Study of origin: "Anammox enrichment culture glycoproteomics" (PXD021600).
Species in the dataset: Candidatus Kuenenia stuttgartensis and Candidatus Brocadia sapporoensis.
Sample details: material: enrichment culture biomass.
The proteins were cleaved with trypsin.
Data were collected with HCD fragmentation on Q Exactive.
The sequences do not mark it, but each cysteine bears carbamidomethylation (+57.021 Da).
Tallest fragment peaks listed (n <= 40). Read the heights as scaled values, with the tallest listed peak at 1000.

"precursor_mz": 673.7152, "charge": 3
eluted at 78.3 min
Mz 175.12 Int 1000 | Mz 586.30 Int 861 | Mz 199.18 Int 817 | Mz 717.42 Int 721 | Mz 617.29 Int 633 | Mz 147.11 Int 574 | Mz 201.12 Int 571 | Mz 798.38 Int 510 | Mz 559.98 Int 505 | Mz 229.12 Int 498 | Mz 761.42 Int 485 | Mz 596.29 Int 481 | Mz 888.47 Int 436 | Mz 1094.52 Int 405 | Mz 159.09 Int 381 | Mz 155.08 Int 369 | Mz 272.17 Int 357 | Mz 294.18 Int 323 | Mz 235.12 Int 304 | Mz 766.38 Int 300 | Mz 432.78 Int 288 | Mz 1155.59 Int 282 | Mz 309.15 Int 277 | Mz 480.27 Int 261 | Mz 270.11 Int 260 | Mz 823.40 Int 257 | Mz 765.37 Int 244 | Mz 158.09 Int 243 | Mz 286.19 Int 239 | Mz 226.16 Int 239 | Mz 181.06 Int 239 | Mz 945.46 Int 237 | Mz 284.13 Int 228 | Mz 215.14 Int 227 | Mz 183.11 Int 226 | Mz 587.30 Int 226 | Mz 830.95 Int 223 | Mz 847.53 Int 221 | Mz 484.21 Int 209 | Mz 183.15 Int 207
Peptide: LIDRPIRPLFPDTYFR
Confidence: 90%
Other candidates: none close
Error: +6.7 ppm
Cleavages seen: 7 of 15
From protein: Polyribonucleotide nucleotidyltransferase (pnp, A0A2C9CGM3)
Taxon: Kuenenia stuttgartiensis
Matched peaks:
- 175.12: y1
- 586.30: y4
- 798.38: y6
- 945.46: y7
- 1155.59: y9
- 761.42: y12++
- 559.98: y13+++
- 432.78: b7++
- 717.42: b12++
- 158.09: y1-NH3
- 830.95: y13-NH3++
- 888.47: y14-NH3++
- 199.18: a2
- 201.12: int ID-CO
- 229.12: int ID